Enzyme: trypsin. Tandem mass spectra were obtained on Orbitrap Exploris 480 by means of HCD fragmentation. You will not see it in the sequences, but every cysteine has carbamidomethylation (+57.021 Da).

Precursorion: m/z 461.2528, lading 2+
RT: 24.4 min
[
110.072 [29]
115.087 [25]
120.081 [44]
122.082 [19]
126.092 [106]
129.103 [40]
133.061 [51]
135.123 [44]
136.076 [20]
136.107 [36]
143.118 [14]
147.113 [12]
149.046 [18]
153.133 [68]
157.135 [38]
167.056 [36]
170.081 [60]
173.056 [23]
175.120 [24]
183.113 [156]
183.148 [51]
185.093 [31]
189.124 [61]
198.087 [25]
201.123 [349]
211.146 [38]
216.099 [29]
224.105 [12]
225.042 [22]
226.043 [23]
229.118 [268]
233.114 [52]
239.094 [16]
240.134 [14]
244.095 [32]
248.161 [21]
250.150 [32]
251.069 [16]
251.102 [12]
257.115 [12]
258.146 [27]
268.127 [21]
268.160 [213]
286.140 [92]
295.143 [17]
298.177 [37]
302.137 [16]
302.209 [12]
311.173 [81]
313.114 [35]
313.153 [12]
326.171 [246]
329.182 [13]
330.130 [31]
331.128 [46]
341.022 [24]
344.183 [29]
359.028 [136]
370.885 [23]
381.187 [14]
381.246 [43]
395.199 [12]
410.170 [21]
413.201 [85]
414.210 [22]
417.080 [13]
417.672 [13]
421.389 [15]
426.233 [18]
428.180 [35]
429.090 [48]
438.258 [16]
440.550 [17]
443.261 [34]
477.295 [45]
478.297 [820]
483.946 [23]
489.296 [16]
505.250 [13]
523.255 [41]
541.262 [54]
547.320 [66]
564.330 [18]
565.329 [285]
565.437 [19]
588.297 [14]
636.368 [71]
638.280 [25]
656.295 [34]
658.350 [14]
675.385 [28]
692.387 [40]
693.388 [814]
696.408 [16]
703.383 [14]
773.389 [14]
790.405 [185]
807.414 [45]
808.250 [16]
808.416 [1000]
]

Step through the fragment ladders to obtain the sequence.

Precursor m/z 461.2528, charge 2+, neutral mass 920.491 Da.

Series: y; read from: C-terminus; start: water plus a proton (19.018):
y1 153.133: +134.115 = K(+6.02)
y2 268.160: +115.027 = D
y3 381.246: +113.086 = L/I
y4 478.297: +97.051 = P
y5 565.329: +87.032 = S
y6 636.368: +71.039 = A
y7 693.388: +57.020 = G
y8 808.416: +115.028 = D
From the end of the y ladder to the whole peptide (MH+): 113.08 = L/I

Here is the b series, read from the N-terminus and starting from a proton (1.007):
b2 229.118: +228.111 = perhaps D + L/I, or E + V, or M + P (order unknown)
b3 286.140: +57.022 = G
b? 541.262: +255.122 = an unresolved gap
Final b -> MH+ less water: 362.23 = an unresolved gap

The peptide in the match is IDGASPLDK(+6), at 920.491 Da by calculation. The masses do not tell L from I, so that choice is not read from the ladders.

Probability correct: 99%
Identified fragments: 153.133 -> y1, 268.160 -> y2, 381.246 -> y3, 478.297 -> y4, 565.329 -> y5, 636.368 -> y6, 693.388 -> y7, 808.416 -> y8, 229.118 -> b2, 286.140 -> b3, 541.262 -> b6, 135.123 -> y1-H2O, 136.107 -> y1-NH3, 250.150 -> y2-H2O, 547.320 -> y5-H2O, 790.405 -> y8-H2O, 268.127 -> b3-H2O, 523.255 -> b6-H2O, 201.123 -> a2, 258.146 -> a3, 173.056 -> internal DG, 183.148 -> internal PL-CO, 185.093 -> internal SP, 198.087 -> internal GAS-H2O, 211.146 -> internal PL, 216.099 -> internal GAS, 244.095 -> internal DGA, 298.177 -> internal SPL, 313.153 -> internal GASP, 326.171 -> internal PLD, 331.128 -> internal DGAS, 413.201 -> internal SPLD